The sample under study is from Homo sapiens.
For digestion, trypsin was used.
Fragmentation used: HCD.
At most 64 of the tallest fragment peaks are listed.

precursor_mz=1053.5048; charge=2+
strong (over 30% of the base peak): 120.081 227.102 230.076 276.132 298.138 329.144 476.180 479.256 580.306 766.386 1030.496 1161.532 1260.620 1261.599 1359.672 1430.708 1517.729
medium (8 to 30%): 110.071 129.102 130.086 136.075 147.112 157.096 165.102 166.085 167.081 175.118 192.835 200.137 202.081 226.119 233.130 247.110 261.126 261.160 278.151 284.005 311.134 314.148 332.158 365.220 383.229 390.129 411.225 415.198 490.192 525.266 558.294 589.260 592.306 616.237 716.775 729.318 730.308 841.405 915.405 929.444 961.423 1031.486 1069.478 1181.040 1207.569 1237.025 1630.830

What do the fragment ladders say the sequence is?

Converting the precursor at m/z 1053.5048 (2+) to neutral mass gives 2104.995 Da.

y ions: C-terminus first, starting mass water plus a proton (19.018):
y1 147.112: +128.094 = K
y3 365.220: +218.108 = a mass that would fit A + F
y4 479.256: +114.036 = N
y5 580.306: +101.050 = T
y6 766.386: +186.080 = W
y7 929.444: +163.058 = Y
y8 1030.496: +101.052 = T
y9 1161.532: +131.036 = M
y11 1359.672: +198.140 = perhaps V + V
y12 1430.708: +71.036 = A
y13 1517.729: +87.021 = S
y14 1630.830: +113.101 = L/I
Last y ion to whole peptide (MH+): 475.17 = a stretch that the mass alone does not identify

With a proton (1.007) as the starting point, the b ladder from the N-terminus reads:
b2 230.076: +229.069 = a mass that would fit D + N
b3 329.144: +99.068 = V
b4 476.180: +147.036 = M(+15.99)
b5 589.260: +113.080 = L/I

These steps get as far as [229.069 Da]VM[Oxidation]LSA[198.140 Da]MTYWTN[218.108 Da]K, leaving the gaps open. L = Leu or Ile.

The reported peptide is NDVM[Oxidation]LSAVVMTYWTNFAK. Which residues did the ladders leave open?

- ND: calculated 229.070, observed 229.069
- VV: calculated 198.137, observed 198.140
- FA: calculated 218.106, observed 218.108
Whole peptide: calculated 2104.996 Da, measured 2104.995.

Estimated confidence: 99%
Peak assignments:
m/z 120.08: immonium F
m/z 129.10: y1-H2O
m/z 130.09: y1-NH3
m/z 136.08: immonium Y
m/z 147.11: y1
m/z 200.14: y2-H2O
m/z 202.08: a2
m/z 230.08: b2
m/z 233.13: int. M[Oxidation]L-CO
m/z 247.11: int. VM[Oxidation]
m/z 261.13: int. M[Oxidation]L
m/z 311.13: b3-H2O
m/z 329.14: b3
m/z 365.22: y3
m/z 476.18: b4
m/z 479.26: y4
m/z 525.27: b5-CH4SO
m/z 580.31: y5
m/z 589.26: b5
m/z 729.32: b7-H2O
m/z 730.31: b7-NH3
m/z 766.39: y6
m/z 929.44: y7
m/z 1030.50: y8
m/z 1161.53: y9
m/z 1359.67: y11
m/z 1430.71: y12
m/z 1517.73: y13
m/z 1630.83: y14